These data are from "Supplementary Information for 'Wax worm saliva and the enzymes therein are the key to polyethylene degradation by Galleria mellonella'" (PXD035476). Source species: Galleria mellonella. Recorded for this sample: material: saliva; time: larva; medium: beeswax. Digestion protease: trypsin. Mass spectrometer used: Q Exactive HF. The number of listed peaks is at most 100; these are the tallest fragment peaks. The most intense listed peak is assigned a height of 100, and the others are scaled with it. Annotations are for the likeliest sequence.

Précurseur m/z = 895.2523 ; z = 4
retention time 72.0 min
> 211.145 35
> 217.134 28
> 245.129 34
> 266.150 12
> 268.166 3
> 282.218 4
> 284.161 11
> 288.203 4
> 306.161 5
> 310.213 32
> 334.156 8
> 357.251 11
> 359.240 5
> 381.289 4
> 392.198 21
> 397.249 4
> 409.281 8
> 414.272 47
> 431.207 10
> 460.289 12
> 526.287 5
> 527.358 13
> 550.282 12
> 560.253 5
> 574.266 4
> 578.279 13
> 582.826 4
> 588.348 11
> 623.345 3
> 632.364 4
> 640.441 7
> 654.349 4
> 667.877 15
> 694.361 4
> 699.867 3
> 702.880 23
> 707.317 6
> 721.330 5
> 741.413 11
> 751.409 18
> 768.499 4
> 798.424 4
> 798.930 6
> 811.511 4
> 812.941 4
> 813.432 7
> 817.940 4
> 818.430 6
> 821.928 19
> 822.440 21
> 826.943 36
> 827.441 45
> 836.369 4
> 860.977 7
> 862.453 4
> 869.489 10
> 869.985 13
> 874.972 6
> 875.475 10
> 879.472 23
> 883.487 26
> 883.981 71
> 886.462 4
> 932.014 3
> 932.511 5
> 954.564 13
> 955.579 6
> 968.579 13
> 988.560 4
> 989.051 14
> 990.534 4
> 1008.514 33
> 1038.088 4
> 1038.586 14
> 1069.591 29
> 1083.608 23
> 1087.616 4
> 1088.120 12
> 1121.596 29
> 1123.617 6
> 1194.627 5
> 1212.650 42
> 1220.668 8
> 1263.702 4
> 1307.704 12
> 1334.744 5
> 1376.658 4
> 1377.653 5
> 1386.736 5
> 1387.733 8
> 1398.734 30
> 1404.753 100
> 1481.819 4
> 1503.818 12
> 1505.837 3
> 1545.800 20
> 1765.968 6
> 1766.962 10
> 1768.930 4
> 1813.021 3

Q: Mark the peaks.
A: 1404.753 = y12, 827.441 = b16(2+) isotope, 826.943 = b16(2+), 211.145 = b2-NH3, 1008.514 = y8, 310.213 = internal PLV, 1121.596 = y9, 883.487 = b17(2+), 879.472 = y7, 702.880 = y12(2+), 751.409 = y6, 667.877 = b13(2+), 954.564 = y17-H2O(2+), 460.289 = y4, 1503.818 = y13, 1307.704 = y11, 266.150 = internal VPS-H2O, 284.161 = internal VPS, 741.413 = b14(2+), 588.348 = y5, 1766.962 = b17 isotope, 875.475 = b17-NH3(2+) isotope, 409.281 = internal PLVV, 1387.733 = y12-NH3, 1220.668 = y10, 798.930 = b15(2+) isotope, 874.972 = b17-NH3(2+), 818.430 = b16-NH3(2+), 1765.968 = b17, 932.511 = b18(2+) isotope, 1334.744 = b13, 526.287 = internal PSVLE, 359.240 = y3, 1386.736 = y12-H2O, 654.349 = y11(2+), 798.424 = b15(2+), 1263.702 = b12, 988.560 = b19(2+), 811.511 = b8, 1038.088 = b20(2+), 288.203 = y2, 582.826 = b11(2+), 862.453 = y7-NH3, 397.249 = b8-H2O(2+), 632.364 = b12(2+), 1087.616 = b21(2+), 817.940 = b16-H2O(2+), 1481.819 = b14, 694.361 = y12-NH3(2+), 932.014 = b18(2+), 1813.021 = y16, 623.345 = b12-H2O(2+), 268.166 = internal GIP

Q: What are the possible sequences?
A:
* KVLGNSLVHESVAFNGIPLVVPSVLEQYQTALR, near certain

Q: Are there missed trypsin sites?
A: Cleavage did not occur after K1; the total is 1.

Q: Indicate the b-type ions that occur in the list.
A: b8, b11, b12, b13, b14, b15, b16, b17, b18, b19, b20 and b21.